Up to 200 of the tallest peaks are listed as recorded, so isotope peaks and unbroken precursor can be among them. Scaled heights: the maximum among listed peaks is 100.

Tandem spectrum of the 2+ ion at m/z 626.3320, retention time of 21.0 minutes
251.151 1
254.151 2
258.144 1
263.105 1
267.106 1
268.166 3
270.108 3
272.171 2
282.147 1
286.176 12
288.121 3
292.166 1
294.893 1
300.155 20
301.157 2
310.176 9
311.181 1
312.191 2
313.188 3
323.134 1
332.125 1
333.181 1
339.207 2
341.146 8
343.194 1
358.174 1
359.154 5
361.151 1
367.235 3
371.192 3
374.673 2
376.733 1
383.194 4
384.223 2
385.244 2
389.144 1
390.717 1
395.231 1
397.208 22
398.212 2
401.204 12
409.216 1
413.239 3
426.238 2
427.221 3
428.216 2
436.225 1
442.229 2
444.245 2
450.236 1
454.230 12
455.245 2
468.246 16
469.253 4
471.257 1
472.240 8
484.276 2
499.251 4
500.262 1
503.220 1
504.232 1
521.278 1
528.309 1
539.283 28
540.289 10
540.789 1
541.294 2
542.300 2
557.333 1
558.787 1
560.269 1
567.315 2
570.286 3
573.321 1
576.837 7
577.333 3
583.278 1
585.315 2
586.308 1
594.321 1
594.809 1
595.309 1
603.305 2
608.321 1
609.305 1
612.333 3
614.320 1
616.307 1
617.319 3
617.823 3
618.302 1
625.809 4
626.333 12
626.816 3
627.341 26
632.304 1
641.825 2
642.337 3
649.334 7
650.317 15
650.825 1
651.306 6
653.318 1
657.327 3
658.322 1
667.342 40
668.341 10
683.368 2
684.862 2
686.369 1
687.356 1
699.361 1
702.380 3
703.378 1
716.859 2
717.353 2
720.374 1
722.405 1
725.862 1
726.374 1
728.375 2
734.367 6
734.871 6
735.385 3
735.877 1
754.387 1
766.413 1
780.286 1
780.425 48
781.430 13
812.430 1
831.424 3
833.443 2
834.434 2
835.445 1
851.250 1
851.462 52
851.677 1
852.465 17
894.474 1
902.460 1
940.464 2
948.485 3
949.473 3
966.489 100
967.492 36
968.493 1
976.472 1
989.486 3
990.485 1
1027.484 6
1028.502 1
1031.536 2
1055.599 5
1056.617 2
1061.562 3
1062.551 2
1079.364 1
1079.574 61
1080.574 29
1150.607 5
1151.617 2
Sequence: TALDALQAASYK (confidence 99%)
Modified residues: none
Precursor mass error: -1.0 ppm
Matched intensity: 73%
Neutral mass: 1250.649 Da
Fragment assignments: [(268.166, "b3-H2O+"), (286.176, "b3+"), (292.166, "y2-H2O+"), (300.155, "int ALD"), (301.157, "int ALD isotope"), (310.176, "y2+"), (311.181, "y2+ isotope"), (313.188, "int ALQ"), (358.174, "int QAAS"), (371.192, "int ALDA"), (383.194, "b4-H2O+"), (384.223, "int ALQA"), (390.717, "y7++"), (397.208, "y3+"), (398.212, "y3+ isotope"), (401.204, "b4+"), (413.239, "int LDAL"), (426.238, "y8++"), (428.216, "int DALQ"), (444.245, "a5+"), (450.236, "y4-H2O+"), (454.230, "b5-H2O+"), (468.246, "y4+"), (469.253, "y4+ isotope"), (472.240, "b5+"), (521.278, "y5-H2O+"), (539.283, "y5+"), (540.289, "y5+ isotope"), (541.294, "y5+ 2nd isotope"), (542.300, "y5+ 3rd isotope"), (567.315, "b6-H2O+"), (626.333, "p++"), (649.334, "y6-H2O+"), (650.317, "y6-NH3+"), (667.342, "y6+"), (668.341, "y6+ isotope"), (766.413, "b8-H2O+"), (780.425, "y7+"), (781.430, "y7+ isotope"), (834.434, "y8-NH3+"), (851.462, "y8+"), (852.465, "y8+ isotope"), (948.485, "y9-H2O+"), (966.489, "y9+"), (967.492, "y9+ isotope"), (968.493, "y9+ 2nd isotope"), (1061.562, "y10-H2O+"), (1062.551, "y10-NH3+"), (1079.574, "y10+"), (1080.574, "y10+ isotope"), (1150.607, "y11+"), (1151.617, "y11+ isotope")]
Likely also present: DFSAEVVEEAR, charge 2, m/z 626.30; its peaks: b2+ 263.105, y6+ 702.380, y7+ 831.424, y8+ 902.460, y9+ 989.486

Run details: Source species: Myxococcus xanthus. Recorded for this sample: material: cells; treatment: biotin 100 µM and cephalexin 35 µg/ml; time: 4 h; medium: 1% CTT liquid medium; extract: streptavidin enrichment of biotinylated proteins, on-bead tryptic digest. Digest: trypsin. Measured on Orbitrap Exploris 480 (HCD).